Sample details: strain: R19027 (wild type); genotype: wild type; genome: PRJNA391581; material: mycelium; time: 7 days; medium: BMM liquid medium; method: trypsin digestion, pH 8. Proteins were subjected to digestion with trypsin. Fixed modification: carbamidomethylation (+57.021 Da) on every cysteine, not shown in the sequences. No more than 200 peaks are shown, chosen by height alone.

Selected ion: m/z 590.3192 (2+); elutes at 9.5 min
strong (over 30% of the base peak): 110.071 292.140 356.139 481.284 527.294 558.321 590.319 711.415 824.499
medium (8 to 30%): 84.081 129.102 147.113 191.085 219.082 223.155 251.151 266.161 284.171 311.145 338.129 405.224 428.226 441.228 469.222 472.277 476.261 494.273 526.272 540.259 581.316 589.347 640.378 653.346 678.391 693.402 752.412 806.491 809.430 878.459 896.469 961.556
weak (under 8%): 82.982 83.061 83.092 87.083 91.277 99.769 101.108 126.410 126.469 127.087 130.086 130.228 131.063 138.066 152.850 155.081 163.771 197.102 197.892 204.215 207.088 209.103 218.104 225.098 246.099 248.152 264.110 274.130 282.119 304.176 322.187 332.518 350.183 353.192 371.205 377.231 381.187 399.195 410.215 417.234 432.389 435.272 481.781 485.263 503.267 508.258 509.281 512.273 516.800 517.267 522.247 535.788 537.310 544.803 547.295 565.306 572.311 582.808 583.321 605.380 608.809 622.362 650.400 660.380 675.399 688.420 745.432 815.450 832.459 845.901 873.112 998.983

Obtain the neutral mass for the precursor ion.
1178.624 Da, which is the difference m/z − 1.00728 multiplied by 2.

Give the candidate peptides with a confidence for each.
1. M[Oxidation]AHLAIVGSHK | 0.99

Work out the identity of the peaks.
* 84.081 = K-NH3 immonium
* 101.108 = K immonium
* 110.071 = H immonium
* 129.102 = y(1)-H2O
* 130.086 = y(1)-NH3
* 147.113 = y(1)
* 155.081 = b(2)-CH4SO
* 191.085 = a(2)
* 197.102 = internal SH-CO
* 207.088 = internal SH-H2O
* 209.103 = internal AH
* 219.082 = b(2)
* 223.155 = internal HL-CO
* 225.098 = internal SH
* 251.151 = internal HL
* 264.110 = internal GSH-H2O
* 266.161 = y(2)-H2O
* 282.119 = internal GSH
* 284.171 = y(2)
* 292.140 = b(3)-CH4SO
* 322.187 = internal AHL
* 338.129 = b(3)-H2O
* 353.192 = y(3)-H2O
* 356.139 = b(3)
* 371.205 = y(3)
* 381.187 = internal VGSH
* 405.224 = b(8)^2
* 410.215 = y(4)-H2O
* 428.226 = y(4)
* 435.272 = internal HLAI
* 441.228 = a(4)
* 469.222 = b(4)
* 472.277 = y(9)-H2O^2
* 476.261 = b(5)-CH4SO
* 481.284 = y(9)^2
* 481.781 = y(9)^2 isotope
* 508.258 = b(10)-H2O^2
* 509.281 = y(5)-H2O
* 516.800 = y(10)^2
* 517.267 = b(10)^2
* 522.247 = b(5)-H2O
* 527.294 = y(5)
* 540.259 = b(5)
* 558.321 = parent-CH4SO^2
* 581.316 = parent-H2O^2
* 589.347 = b(6)-CH4SO
* 590.319 = parent^2
* 622.362 = y(6)-H2O
* 640.378 = y(6)
* 653.346 = b(6)
* 693.402 = y(7)-H2O
* 711.415 = y(7)
* 745.432 = b(8)-CH4SO
* 752.412 = b(7)
* 806.491 = y(8)-H2O
* 809.430 = b(8)
* 824.499 = y(8)
* 878.459 = b(9)-H2O
* 896.469 = b(9)
* 961.556 = y(9)

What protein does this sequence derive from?
Alpha-1,4 glucan phosphorylase (SMACR_09126, A0A8S8ZGG3), residues 491 to 501.

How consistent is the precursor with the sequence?
The calculated m/z is 590.3188, so the error is +0.7 ppm.